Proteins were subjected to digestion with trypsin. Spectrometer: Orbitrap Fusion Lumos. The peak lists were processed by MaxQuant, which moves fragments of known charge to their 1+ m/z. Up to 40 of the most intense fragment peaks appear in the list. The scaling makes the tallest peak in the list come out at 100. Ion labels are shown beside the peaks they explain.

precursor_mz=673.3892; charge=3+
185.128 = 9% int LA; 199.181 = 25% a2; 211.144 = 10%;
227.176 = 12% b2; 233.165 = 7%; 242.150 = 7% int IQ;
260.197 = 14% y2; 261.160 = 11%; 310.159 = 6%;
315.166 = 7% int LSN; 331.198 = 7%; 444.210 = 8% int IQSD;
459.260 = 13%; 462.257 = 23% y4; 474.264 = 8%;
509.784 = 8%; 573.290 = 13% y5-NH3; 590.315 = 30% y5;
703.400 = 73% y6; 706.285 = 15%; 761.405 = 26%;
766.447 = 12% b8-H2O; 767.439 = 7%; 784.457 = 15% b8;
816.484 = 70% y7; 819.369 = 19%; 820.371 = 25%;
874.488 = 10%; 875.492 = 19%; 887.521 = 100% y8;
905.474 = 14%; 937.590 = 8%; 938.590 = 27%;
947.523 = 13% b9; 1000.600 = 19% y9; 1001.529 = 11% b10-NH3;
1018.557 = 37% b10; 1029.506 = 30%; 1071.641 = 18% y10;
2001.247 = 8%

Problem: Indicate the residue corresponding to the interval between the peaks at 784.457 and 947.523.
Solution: It works out to 163.066, which fits tyrosine (Y) (residue mass 163.063).

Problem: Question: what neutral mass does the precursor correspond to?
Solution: 2017.146 Da, which is the difference m/z − 1.00728 multiplied by 3.

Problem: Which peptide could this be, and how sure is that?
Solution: LLSNLATAYAIAIIQSDLK, probability 0.99

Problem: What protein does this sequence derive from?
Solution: Orotate phosphoribosyltransferase 1 (URA5, P13298), residues 49 to 67.

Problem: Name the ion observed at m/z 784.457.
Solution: m/z 784.457 represents b8, namely the first 8 residues (LLSNLATA), charge 1+.

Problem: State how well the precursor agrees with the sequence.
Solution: m/z calculated: 673.3893. Resulting error: -0.1 ppm.